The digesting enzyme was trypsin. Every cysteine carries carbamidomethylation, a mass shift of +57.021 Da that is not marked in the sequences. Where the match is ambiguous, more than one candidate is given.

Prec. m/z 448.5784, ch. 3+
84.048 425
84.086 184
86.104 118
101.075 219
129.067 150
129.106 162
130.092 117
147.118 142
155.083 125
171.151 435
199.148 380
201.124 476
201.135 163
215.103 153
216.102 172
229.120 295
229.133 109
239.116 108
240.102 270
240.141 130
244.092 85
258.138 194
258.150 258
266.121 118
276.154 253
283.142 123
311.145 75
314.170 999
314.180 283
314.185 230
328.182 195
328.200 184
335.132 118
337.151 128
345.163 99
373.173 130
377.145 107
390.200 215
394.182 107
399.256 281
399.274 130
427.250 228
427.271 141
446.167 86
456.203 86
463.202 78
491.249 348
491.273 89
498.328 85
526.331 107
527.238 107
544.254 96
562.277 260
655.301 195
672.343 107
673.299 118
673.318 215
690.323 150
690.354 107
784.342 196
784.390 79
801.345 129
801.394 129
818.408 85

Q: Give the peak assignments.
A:
171.151	a2+
276.154	y2+
314.170	b3+
373.173	y3-NH3+
390.200	y3+
427.250	b4+
491.249	y4+
498.328	a5+
526.331	b5+
562.277	y5+
672.343	y6-H2O+
673.318	y6-NH3+
690.354	y6+
818.408	y7+

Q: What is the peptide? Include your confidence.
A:
1. VVDLVQQATNEK - almost certain, 99%

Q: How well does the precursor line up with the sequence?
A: Computed m/z 448.5770, giving +3.1 ppm error.

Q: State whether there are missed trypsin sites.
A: Zero.